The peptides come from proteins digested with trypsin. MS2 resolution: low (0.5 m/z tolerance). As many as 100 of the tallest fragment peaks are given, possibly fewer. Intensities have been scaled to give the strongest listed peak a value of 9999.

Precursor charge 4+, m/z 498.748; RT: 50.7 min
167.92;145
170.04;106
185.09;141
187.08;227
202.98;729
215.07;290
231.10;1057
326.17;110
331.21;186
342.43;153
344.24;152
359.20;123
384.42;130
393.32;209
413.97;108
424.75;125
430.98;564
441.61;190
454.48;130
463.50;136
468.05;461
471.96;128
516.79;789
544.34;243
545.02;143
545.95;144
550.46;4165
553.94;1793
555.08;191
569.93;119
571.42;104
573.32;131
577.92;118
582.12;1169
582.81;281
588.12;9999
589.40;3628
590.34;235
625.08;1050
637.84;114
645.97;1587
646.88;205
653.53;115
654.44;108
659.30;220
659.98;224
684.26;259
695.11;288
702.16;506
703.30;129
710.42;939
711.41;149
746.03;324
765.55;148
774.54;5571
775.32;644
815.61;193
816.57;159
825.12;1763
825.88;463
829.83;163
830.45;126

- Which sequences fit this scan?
  TEITGAEIAEEMEKERR (secure)

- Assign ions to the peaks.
  - y4, 588.12
- y13++, 774.54
- y14+++, 550.46
- y9++, 589.40
- y8++, 553.94
- y14++, 825.12
- y10++, 645.97
- b2, 231.10
- y16-H2O+++, 625.08
- y11++, 710.42
- a2, 202.98
- y10+++, 430.98
- b7, 702.16
- y12++, 746.03
- b7-H2O, 684.26
- b7 M+1, 703.30

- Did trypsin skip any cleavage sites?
  n = 2; after K14 and R16.